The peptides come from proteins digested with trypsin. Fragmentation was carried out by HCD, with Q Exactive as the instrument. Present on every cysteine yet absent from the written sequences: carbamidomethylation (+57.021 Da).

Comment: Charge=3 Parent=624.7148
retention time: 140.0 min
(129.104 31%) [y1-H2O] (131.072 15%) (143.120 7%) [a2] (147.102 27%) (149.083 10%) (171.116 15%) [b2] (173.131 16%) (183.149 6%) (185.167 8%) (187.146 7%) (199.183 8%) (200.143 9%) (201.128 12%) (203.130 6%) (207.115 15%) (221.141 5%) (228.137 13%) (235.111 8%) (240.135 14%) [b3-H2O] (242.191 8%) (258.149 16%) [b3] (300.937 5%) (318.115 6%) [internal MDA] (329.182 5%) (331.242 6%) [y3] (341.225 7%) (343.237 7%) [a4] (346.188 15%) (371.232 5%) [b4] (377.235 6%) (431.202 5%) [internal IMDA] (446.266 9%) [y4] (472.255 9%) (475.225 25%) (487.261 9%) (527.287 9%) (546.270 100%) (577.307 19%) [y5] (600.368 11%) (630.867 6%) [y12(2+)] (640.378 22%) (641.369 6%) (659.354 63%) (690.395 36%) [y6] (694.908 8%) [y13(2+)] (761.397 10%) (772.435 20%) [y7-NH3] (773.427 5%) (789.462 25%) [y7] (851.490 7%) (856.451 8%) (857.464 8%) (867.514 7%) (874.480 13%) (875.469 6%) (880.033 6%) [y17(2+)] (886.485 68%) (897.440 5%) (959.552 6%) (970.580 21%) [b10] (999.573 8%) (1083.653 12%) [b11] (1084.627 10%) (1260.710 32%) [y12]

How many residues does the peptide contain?
Residue count: 18.

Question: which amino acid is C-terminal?
Lysine [K].

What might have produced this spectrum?
  LGSLLKPGGFLVIMDALK: secure